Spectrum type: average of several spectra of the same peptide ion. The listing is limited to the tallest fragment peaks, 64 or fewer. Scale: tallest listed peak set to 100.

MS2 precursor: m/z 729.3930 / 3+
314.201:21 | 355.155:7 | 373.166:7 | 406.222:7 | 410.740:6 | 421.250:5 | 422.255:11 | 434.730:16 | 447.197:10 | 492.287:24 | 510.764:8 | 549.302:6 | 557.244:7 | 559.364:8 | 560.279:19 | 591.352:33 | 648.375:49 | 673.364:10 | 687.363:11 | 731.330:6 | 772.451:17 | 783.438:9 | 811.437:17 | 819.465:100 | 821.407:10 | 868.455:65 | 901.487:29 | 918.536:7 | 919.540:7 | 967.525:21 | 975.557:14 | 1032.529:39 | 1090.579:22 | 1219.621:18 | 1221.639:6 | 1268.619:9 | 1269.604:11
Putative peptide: HAVLAVGYGVEDGVPYWLIK - very high, 99%
Modifications: none; Elemental formula: C105H156N24O27; Share of listed intensity explained: 70%; From protein: Cysteine proteinase 2 (CCP2, Q10717); Protein positions: 307-326; Protein's organism: Zea mays
Labelled peaks:
* 819.465 = y6+
* 868.455 = b9+
* 648.375 = b7+
* 591.352 = b6+
* 492.287 = b5+
* 1090.579 = y9+
* 967.525 = b10+
* 560.279 = internal-PYWL
* 1219.621 = y10+
* 811.437 = b8+
* 434.730 = b9++
* 975.557 = y8+
* 1269.604 = b13+ isotope
* 447.197 = internal-PYW
* 673.364 = internal-PYWLI
* 783.438 = a8+
* 1268.619 = b13+
* 919.540 = y7+ isotope
* 406.222 = b8++
* 918.536 = y7+
* 421.250 = b4+

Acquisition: Sample species: Zea mays. MS/MS fragmentation: CID.